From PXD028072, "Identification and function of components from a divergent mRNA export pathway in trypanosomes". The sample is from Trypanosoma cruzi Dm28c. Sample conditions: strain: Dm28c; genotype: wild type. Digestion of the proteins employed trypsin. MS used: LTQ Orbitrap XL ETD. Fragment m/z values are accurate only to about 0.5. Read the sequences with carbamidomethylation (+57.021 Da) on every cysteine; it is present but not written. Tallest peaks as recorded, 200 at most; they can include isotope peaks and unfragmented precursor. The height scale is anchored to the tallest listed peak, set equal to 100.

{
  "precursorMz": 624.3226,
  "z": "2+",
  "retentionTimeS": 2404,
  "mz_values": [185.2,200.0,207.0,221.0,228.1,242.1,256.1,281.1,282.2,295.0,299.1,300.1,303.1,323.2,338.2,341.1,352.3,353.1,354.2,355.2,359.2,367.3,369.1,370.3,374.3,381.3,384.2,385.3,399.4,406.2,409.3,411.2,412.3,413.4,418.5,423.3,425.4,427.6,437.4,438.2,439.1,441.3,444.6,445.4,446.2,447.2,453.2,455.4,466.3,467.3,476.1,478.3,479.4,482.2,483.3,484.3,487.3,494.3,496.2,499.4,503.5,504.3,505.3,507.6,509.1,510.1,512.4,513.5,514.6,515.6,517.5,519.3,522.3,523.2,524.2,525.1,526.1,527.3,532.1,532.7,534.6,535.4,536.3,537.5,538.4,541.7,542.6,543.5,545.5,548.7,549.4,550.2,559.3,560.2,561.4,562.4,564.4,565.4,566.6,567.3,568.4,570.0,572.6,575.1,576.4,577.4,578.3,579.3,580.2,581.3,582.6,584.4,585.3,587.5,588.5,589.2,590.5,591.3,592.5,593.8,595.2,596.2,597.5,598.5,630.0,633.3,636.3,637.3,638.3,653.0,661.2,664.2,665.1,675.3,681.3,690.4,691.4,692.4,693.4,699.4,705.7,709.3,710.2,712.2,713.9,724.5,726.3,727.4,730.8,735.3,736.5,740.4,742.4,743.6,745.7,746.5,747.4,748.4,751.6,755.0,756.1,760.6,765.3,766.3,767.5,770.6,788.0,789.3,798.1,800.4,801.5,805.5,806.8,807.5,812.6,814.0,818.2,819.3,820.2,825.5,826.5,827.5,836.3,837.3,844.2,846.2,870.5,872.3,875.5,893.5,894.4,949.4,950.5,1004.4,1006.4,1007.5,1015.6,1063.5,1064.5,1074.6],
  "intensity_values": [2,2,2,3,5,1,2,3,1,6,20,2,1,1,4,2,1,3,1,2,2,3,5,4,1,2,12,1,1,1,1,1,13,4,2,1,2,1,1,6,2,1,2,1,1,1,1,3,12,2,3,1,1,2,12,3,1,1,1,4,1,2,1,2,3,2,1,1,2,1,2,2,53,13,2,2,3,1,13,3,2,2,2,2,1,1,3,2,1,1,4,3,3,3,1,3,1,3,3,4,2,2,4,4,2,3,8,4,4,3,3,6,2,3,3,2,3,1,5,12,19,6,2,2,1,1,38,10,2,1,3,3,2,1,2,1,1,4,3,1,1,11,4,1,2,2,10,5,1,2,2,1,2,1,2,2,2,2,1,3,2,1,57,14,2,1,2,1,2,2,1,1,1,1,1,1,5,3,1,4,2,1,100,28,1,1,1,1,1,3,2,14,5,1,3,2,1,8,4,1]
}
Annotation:
836.3,y(7)
765.3,y(6)
522.3,y(4)
636.3,y(5)
837.3,y(7)+i
299.1,b(3)
595.2,b(6)-17
949.4,y(8)
766.3,y(6)+i
412.3,b(4)
523.2,y(4)+i
532.1,y(9)^2
384.2,a(4)
483.3,b(5)
466.3,b(5)-17 or y(8)-18^2
709.3,b(7)-17
637.3,y(5)+i
726.3,b(7)
1063.5,y(9)
596.2,b(6)-17+i
727.4,b(7)+i
950.5,y(8)+i
338.2,y(2)
413.4,b(4)+i
1064.5,y(9)+i
710.2,b(7)-17+i
484.3,b(5)+i
281.1,b(3)-18
893.5,b(9)-17
894.4,b(9)-17+i
Best match: ALNIAENPSYR
Conf.: 0.99
Modified residues: none
Mass error: +0.0 ppm
Cleavages seen: 7 of 10
Protein: Uncharacterized protein (TCDM_04041, V5B266)
Measured neutral mass: 1246.631 Da
Residues the ladder does not order: A1-L2, P8-S9, Y10-R11